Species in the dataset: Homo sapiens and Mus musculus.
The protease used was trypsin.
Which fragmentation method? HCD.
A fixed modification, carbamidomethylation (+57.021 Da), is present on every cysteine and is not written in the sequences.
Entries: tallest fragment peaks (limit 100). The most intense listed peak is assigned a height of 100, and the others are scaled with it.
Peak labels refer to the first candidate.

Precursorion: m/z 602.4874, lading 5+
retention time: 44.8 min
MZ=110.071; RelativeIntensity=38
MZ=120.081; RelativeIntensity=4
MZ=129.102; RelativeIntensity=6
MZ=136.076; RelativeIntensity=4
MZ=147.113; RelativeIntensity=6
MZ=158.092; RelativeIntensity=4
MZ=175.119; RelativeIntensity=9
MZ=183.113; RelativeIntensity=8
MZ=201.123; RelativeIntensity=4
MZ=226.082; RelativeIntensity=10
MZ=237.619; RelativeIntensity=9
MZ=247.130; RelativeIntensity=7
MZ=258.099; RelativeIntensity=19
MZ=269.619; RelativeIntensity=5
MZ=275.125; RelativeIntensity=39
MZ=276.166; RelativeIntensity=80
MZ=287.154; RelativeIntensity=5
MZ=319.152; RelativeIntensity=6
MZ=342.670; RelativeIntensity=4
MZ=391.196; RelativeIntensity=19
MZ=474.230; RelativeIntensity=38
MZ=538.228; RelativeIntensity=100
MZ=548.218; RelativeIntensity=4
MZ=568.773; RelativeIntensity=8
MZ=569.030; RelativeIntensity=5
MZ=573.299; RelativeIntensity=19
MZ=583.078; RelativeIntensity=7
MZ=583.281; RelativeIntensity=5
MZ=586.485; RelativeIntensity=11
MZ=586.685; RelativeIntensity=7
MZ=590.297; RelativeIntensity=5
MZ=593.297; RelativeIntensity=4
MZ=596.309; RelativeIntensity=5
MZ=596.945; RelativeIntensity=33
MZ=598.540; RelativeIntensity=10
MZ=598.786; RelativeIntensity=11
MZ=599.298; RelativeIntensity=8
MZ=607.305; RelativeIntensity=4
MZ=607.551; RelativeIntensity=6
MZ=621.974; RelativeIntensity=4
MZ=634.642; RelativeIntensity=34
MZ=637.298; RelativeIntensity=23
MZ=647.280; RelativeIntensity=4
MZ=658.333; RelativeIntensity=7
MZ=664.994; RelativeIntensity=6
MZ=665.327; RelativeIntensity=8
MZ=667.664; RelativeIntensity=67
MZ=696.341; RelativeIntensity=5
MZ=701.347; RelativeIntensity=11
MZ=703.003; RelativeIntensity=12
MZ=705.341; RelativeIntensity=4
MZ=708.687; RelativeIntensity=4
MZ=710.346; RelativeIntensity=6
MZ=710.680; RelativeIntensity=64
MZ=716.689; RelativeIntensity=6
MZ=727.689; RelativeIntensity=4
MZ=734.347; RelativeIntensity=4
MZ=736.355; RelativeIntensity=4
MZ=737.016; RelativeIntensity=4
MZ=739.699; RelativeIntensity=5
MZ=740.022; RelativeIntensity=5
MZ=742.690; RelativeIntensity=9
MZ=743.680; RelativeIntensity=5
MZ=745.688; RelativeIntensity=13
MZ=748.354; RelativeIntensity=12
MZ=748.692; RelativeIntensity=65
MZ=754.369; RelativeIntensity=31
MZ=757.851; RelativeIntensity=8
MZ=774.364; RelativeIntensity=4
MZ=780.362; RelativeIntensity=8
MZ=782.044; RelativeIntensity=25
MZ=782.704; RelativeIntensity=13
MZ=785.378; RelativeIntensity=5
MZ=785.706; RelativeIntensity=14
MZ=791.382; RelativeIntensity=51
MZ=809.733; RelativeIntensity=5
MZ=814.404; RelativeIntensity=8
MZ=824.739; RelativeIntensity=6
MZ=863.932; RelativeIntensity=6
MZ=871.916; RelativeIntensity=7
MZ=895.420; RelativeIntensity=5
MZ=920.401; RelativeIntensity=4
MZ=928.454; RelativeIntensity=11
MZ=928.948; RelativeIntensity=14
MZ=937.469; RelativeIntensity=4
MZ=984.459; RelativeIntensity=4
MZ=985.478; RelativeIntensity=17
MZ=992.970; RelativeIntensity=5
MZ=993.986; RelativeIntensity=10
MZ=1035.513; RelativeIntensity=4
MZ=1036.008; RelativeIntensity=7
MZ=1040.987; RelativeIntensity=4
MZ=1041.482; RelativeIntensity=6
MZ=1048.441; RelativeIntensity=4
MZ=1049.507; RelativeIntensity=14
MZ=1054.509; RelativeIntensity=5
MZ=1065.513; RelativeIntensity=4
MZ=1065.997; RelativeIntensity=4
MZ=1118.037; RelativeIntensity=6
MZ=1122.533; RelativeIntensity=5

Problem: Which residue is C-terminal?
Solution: Arginine, R.

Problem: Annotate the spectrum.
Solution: 175.119 y1 | 276.166 y2 | 391.196 y3 | 538.228 y4 | 269.619 y4++ | 637.298 y5 | 319.152 y5++ | 275.125 b2 | 1048.441 b9 | 596.945 b15+++ | 634.642 b16+++ | 667.664 b17+++ | 1065.513 b18++ | 710.680 b18+++ | 1122.533 b19++ | 748.692 b19+++ | 791.382 b20+++ | 158.092 y1-NH3 | 474.230 y4-CH4SO | 237.619 y4-CH4SO++ | 573.299 y5-CH4SO | 287.154 y5-CH4SO++ | 247.130 a2 | 110.071 immonium H

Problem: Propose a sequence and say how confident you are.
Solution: HHLDGETEEERIRADIVENQVM[Oxidation]DTR 0.99